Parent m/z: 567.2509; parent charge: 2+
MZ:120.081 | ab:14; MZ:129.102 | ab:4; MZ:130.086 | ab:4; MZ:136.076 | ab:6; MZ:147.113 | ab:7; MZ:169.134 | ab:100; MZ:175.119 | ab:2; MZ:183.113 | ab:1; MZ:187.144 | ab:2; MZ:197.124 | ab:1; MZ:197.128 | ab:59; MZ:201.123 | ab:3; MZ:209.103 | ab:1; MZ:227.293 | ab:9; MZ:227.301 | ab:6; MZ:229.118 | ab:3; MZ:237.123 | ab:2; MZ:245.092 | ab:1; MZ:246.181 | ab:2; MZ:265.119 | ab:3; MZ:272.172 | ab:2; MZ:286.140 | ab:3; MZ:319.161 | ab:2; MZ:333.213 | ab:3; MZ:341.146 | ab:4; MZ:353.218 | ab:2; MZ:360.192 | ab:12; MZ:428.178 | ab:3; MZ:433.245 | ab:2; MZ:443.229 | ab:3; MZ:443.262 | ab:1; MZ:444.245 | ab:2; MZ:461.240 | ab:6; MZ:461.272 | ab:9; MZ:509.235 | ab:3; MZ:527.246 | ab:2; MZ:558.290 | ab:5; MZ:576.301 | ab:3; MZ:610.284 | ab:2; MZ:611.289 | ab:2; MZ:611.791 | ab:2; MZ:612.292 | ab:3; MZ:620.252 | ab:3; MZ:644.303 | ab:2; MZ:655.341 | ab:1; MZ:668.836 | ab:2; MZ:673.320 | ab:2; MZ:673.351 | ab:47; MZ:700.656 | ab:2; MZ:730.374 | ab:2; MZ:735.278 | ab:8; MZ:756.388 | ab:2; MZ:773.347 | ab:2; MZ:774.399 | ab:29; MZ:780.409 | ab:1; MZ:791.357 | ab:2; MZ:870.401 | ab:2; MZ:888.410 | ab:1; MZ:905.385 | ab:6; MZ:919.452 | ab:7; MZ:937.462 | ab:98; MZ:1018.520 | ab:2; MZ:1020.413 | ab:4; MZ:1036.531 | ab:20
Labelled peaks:
147.113: y1
319.161: y3
620.252: y6
735.278: y7
905.385: y9
1020.413: y10
229.118: b2
286.140: b3
129.102: y1-H2O
130.086: y1-NH3
201.123: a2
ID: LDGLDGEDGDK
Estimated confidence: 90%
Backbone bonds with an ion: 7 of 10
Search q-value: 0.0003
From protein: Collagen alpha-3(VI) chain (COL6A3, P12111)
Organism: Homo sapiens
Precursor neutral mass: 1132.487 Da
Termini: one end was not made by the enzyme
Residues the ladder does not order: G6-D8, G9-D10

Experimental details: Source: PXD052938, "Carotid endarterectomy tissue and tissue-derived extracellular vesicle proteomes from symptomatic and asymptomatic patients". Source organism: Homo sapiens. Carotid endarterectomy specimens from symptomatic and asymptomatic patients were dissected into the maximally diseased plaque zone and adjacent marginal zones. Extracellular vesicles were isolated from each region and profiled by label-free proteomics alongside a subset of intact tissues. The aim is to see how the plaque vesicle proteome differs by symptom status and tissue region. The proteins underwent trypsin digestion. The fragmentation method was HCD, and the measurements were made on Orbitrap Exploris 480.